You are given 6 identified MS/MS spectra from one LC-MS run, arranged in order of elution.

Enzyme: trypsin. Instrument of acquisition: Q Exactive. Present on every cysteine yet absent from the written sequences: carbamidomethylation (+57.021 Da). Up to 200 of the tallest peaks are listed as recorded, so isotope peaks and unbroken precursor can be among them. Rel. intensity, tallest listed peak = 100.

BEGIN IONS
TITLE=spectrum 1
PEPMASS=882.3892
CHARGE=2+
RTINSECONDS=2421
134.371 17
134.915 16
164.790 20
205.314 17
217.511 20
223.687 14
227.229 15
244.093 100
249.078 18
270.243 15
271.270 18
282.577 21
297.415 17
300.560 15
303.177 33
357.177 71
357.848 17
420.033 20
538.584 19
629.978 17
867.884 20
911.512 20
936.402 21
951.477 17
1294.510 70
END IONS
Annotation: 303.177 y2; 936.402 y8; 1294.510 y12; 244.093 b2; 357.177 b3
Leading candidate: NELLGGEDSQSSEDQR, probability 90%
Formula: C68H110N22O33
Precursor error: +1.9 ppm
Explained intensity: 45%

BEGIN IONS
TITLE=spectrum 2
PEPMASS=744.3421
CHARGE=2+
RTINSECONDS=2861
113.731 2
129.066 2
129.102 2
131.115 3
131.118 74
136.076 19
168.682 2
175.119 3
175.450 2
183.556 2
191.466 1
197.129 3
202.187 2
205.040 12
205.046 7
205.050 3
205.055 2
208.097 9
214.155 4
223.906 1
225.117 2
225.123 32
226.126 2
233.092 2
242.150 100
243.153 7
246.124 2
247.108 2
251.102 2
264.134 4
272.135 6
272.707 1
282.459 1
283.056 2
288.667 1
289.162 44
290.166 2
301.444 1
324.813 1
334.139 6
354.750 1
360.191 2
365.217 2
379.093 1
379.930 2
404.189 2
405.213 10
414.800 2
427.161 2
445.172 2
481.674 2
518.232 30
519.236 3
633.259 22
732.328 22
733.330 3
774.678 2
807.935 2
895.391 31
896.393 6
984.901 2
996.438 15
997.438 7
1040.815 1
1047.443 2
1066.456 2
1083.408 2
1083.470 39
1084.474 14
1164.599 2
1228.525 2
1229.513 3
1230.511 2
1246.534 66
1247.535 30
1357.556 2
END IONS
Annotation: 175.119 y1; 289.162 y2; 404.189 y3; 518.232 y4; 633.259 y5; 732.328 y6; 895.391 y7; 996.438 y8; 1083.470 y9; 1246.534 y10; 242.150 b2; 405.213 b3; 272.135 y2-NH3; 1228.525 y10-H2O; 1229.513 y10-NH3; 1357.556 y11-NH3; 225.123 b2-NH3; 214.155 a2; 233.092 int(YS-H2O); 251.102 int(YS); 136.076 imm. Y; 226.126 b2-NH3 iso1; 243.153 b2 iso1; 290.166 y2 iso1; 519.236 y4 iso1; 733.330 y6 iso1; 896.393 y7 iso1; 997.438 y8 iso1; 1084.474 y9 iso1; 1230.511 y10-NH3 iso1; 1247.535 y10 iso1
Leading candidate: LQYSTYVDNDNR, probability 99%
Formula: C63H94N18O24
Precursor error: +0.5 ppm
Explained intensity: 75%

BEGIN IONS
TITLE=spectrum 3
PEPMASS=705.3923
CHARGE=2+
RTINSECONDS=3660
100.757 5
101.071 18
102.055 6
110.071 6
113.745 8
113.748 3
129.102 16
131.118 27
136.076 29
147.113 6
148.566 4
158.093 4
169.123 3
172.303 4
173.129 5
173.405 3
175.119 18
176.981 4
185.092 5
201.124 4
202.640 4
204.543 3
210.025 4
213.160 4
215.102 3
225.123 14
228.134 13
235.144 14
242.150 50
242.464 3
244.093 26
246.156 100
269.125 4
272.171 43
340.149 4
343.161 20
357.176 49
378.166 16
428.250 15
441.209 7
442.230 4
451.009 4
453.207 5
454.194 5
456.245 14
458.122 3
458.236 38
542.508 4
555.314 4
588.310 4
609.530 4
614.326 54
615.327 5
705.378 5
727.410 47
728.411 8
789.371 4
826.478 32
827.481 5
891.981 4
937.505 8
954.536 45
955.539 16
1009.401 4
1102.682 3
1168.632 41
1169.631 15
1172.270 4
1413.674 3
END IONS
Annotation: 175.119 y1; 246.156 y2; 458.236 y4; 614.326 y6; 727.410 y7; 826.478 y8; 954.536 y9; 1168.632 y11; 242.150 b2; 357.176 b3; 456.245 b4; 158.093 y1-NH3; 441.209 y4-NH3; 937.505 y9-NH3; 225.123 b2-NH3; 340.149 b3-NH3; 428.250 a4; 213.160 int(VI); 215.102 int(DV); 228.134 int(VQ); 244.093 int(QD); 343.161 int(QDV); 442.230 int(DVQV); 101.071 imm. Q; 615.327 y6 iso1; 728.411 y7 iso1; 827.481 y8 iso1; 955.539 y9 iso1; 1169.631 y11 iso1
Leading candidate: IQDVQVIGVPDAR, probability 99%
Formula: C61H104N18O20
Precursor error: +1.9 ppm
Explained intensity: 70%

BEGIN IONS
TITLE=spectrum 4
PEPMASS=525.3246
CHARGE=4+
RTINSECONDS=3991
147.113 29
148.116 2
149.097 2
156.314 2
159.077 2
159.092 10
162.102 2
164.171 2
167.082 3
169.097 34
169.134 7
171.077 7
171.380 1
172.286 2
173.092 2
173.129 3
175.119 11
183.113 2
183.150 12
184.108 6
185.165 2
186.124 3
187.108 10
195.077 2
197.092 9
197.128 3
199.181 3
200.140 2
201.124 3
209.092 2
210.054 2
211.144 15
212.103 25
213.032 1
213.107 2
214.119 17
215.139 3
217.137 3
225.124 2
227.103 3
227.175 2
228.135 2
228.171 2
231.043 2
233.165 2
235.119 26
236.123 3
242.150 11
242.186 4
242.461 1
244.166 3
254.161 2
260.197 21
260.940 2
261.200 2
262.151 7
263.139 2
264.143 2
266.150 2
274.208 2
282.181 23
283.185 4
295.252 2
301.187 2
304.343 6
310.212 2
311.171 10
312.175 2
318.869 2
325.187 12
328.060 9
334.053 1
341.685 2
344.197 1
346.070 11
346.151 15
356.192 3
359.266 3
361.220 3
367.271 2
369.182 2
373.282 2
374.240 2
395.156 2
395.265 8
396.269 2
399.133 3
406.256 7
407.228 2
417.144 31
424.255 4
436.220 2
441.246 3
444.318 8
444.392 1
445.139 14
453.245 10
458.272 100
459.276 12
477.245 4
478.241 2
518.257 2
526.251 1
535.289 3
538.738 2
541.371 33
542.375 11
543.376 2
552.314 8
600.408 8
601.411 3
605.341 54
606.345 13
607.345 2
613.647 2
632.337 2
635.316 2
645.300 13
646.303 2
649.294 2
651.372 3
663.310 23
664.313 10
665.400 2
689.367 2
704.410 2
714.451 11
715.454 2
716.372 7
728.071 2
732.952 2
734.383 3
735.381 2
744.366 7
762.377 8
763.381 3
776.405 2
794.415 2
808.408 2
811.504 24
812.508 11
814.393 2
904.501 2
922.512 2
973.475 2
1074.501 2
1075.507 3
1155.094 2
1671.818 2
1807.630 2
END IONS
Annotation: 147.113 y1; 260.197 y2; 373.282 y3; 444.318 y4; 541.371 y5; 214.119 b2; 311.171 b3; 424.255 b4; 242.186 y2-H2O; 197.092 b2-NH3; 407.228 b4-NH3; 186.124 a2; 148.116 y1 iso1; 261.200 y2 iso1; 312.175 b3 iso1; 542.375 y5 iso1; 543.376 y5 iso2
Leading candidate: VNPLVKPRPPSATSIPAILK, probability 90%
Formula: C97H168N26O25
Precursor error: +0.9 ppm
Explained intensity: 16%

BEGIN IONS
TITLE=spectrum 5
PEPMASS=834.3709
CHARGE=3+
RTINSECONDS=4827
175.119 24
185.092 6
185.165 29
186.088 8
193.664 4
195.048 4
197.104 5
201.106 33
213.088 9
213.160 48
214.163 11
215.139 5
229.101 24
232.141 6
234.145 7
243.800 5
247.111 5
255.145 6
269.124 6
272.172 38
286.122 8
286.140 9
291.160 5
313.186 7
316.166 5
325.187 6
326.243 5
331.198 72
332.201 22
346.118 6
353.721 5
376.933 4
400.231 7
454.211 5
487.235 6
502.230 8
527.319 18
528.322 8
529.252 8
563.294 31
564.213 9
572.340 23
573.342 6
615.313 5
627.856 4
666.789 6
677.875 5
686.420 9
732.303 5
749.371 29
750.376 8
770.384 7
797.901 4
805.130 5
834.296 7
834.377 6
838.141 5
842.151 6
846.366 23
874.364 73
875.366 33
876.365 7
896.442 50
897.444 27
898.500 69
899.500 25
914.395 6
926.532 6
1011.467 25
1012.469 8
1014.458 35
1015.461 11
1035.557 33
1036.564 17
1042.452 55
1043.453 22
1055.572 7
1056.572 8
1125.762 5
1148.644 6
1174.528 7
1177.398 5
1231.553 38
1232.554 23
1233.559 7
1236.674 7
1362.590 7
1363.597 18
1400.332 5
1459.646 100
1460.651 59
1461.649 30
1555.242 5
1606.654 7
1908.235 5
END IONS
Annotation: 175.119 y1; 272.172 y2; 400.231 y3; 563.294 y4; 749.371 y5; 896.442 y6; 1011.467 y7; 1174.528 y8; 1231.553 y9; 1362.590 y10; 1459.646 y11; 529.252 b4; 874.364 b7; 1042.452 b9; 255.145 y2-NH3; 197.104 b2-NH3; 846.366 a7; 1014.458 a9; 186.088 int(GQ); 201.106 int(PM-CO); 229.101 int(PM); 286.122 int(PMG); 346.118 int(CGQ); 454.211 int(PAPMG); 564.213 int(PMGYD); 750.376 y5 iso1; 875.366 b7 iso1; 876.365 b7 iso2; 897.444 y6 iso1; 1012.469 y7 iso1; 1015.461 a9 iso1; 1043.453 b9 iso1; 1232.554 y9 iso1; 1233.559 y9 iso2; 1460.651 y11 iso1; 1461.649 y11 iso2
Leading candidate: GRWECGQPAPMGYDFWYQPR, probability 99%
Formula: C114H153N31O30S2
Precursor error: +2.7 ppm
Explained intensity: 57%
Looks chimeric with: LVIPDFNQESSNVEGQTLPVPSK, charge 3, m/z 833.43; its peaks: 213.160 b2; 234.145 y2; 326.243 b3; 331.198 y3; 527.319 y5; 926.532 y9; 1055.572 y10

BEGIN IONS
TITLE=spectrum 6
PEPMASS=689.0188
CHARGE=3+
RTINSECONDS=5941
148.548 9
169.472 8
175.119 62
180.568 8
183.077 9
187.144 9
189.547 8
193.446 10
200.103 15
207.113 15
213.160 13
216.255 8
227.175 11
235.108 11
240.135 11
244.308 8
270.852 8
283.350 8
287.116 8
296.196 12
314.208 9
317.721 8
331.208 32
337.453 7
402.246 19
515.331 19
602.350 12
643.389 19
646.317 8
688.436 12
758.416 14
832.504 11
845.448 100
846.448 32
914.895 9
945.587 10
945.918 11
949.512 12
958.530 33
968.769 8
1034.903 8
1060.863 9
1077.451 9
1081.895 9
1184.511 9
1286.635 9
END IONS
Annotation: 175.119 y1; 331.208 y3; 402.246 y4; 515.331 y5; 643.389 y6; 758.416 y7; 845.448 y8; 958.530 y9; 200.103 b2; 183.077 b2-NH3; 207.113 int(SF-CO); 213.160 int(IV); 235.108 int(SF); 296.196 int(TIV-H2O); 314.208 int(TIV); 846.448 y8 iso1
Leading candidate: AQECTIVASFLSDQLAGVR, probability 99%
Formula: C88H145N25O30S
Precursor error: +1.7 ppm
Explained intensity: 60%